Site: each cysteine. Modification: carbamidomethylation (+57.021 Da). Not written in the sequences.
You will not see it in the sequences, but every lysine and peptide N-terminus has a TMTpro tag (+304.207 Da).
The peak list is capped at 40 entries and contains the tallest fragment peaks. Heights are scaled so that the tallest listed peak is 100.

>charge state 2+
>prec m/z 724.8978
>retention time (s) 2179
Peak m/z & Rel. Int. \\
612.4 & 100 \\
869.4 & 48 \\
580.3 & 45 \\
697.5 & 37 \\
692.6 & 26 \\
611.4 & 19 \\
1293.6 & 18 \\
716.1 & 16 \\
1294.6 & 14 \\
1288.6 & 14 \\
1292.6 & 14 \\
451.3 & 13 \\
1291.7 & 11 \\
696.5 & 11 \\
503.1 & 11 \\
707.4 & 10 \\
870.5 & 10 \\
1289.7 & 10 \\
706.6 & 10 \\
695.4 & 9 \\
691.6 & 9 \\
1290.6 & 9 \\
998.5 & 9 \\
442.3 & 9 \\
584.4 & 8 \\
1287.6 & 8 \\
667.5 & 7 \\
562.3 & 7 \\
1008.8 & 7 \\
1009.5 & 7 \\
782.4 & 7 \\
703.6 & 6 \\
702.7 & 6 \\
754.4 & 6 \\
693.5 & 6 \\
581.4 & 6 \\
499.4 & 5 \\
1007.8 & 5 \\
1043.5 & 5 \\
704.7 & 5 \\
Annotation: y1 451.3 | y2 580.3 | y3 695.4 | y4 782.4 | y6 1043.5 | b3 667.5 | b4 754.4 | b5 869.4 | b6 998.5 | y2-H2O 562.3 | precursor-H2O^2 716.1 | y2+i 581.4 | b5+i 870.5
Peptide: TNFSN(+0.98)EK
Confidence: 99%
Other possibilities: none
Mods: deamidation on N5
Formula: C51[13C]14H103N11[15N]4O21
Error: +0.4 ppm
Cleavages seen: 5 of 6
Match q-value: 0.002
Taxon: Homo sapiens
Precursor neutral mass: 1447.781 Da

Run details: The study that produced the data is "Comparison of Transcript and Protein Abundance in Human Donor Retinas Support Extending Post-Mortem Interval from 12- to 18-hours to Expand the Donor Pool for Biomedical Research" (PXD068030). Sample from Homo sapiens. Experimental condition: material: retina (macular punch inferior to fovea); mixed in multiplex: post-mortem interval 12 h and 18 h, 7 donors; fraction: high pH fraction 22% acetonitrile. Protease for the digest: trypsin. Acquisition details: instrument Orbitrap Eclipse, fragmentation CID. Fragment masses are of low resolution, good to about 0.5 m/z.